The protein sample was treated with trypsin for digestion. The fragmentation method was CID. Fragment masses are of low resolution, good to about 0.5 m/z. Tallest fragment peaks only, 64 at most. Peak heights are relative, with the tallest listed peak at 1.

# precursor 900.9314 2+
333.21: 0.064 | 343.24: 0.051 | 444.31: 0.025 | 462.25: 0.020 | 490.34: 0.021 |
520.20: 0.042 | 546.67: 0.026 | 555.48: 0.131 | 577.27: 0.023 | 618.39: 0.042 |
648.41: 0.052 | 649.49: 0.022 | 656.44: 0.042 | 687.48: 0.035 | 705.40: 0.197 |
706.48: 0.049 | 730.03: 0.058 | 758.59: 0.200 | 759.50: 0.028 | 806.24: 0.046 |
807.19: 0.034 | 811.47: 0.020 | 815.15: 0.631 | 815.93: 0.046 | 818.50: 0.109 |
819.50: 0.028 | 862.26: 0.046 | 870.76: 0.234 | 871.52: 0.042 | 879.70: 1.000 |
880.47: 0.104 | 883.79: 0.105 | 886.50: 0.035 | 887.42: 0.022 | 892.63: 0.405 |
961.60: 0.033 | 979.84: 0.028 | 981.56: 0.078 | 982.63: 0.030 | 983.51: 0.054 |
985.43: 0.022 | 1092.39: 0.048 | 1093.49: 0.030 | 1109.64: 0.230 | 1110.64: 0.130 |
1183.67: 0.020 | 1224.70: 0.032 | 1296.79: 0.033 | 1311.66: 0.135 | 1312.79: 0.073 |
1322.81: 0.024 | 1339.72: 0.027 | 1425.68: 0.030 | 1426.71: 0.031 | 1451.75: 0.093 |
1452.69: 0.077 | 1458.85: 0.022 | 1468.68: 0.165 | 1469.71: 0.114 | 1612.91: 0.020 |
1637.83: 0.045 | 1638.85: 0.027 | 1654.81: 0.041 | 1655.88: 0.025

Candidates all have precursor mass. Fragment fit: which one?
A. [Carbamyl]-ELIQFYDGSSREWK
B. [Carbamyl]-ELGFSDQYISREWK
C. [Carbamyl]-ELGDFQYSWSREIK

B, that is, [Carbamyl]-ELGFSDQYISREWK. Ion types: b and y; matched: 10 for A, 23 for B and 9 for C.

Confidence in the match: probable, 90%
Explained peaks: 333.21 y2 | 343.24 b3 | 444.31 y3-H2O | 490.34 b4 | 555.48 y8^2+ | 577.27 b5 | 618.39 y4 | 656.44 y10^2+ | 687.48 y5-H2O | 705.40 y5 | 706.48 y5 isotope | 730.03 y11^2+ | 758.59 y12^2+ | 815.15 y13^2+ | 818.50 y6 | 819.50 y6 isotope | 981.56 y7 | 982.63 y7 isotope | 983.51 b8 | 1109.64 y8 | 1110.64 y8 isotope | 1183.67 b10 | 1224.70 y9 | 1311.66 y10 | 1312.79 y10 isotope | 1339.72 b11 | 1451.75 b12-NH3 | 1452.69 b12-NH3 isotope | 1458.85 y11 | 1468.68 b12 | 1469.71 b12 isotope | 1637.83 b13-NH3 | 1638.85 b13-NH3 isotope | 1654.81 b13 | 1655.88 b13 isotope